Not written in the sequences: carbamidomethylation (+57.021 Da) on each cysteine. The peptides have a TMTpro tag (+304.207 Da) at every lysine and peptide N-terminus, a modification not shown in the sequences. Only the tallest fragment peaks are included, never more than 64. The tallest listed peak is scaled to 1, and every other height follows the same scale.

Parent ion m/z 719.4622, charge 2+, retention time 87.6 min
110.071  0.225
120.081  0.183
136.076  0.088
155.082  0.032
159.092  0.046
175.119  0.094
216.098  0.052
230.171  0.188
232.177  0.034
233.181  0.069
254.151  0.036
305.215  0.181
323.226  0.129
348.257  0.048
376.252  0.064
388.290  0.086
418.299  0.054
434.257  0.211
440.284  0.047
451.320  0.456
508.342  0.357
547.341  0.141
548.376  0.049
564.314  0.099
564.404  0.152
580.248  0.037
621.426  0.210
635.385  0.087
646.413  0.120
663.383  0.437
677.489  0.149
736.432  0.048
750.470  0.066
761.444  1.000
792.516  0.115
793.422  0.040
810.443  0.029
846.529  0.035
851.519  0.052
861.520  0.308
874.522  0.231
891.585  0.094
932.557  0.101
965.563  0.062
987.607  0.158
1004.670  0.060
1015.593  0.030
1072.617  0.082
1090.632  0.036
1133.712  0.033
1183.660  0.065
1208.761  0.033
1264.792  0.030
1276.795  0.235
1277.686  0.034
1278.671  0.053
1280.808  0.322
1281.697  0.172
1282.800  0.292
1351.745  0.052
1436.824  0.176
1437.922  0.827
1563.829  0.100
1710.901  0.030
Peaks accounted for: 305.215 (cleaved tag), 434.257 (b1), 451.320 (y1), 547.341 (b2), 564.404 (y2), 646.413 (b3), 677.489 (y3), 761.444 (b4), 792.516 (y4), 846.529 (a5), 874.522 (b5), 891.585 (y5), 987.607 (b6), 1004.670 (y6), 1437.922 (precursor)
Proposed sequence: EIVDIIK
Reliability: 99%
Modified residues: only the fixed ones; Molecular formula: C54[13C]14H118N10[15N]4O18; Cleavages seen: 6 of 6; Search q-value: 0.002; Protein's organism: Rattus norvegicus; Neutral mass: 1436.910 Da; Order taken from the database: none

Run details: The sample originates from Rattus norvegicus. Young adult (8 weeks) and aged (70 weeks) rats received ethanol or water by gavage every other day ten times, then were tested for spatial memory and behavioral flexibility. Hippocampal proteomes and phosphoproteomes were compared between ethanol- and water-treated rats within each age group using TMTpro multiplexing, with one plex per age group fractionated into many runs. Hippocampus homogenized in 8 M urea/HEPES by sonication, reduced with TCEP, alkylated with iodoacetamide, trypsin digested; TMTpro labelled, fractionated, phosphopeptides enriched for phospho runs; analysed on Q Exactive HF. Experimental condition: material: hippocampus; time: young adult (8 weeks old at start); tmt mix: ethanol gavage and water gavage rats; fraction: 3. The peptides result from digestion with trypsin. For these measurements the instrument was Q Exactive HF.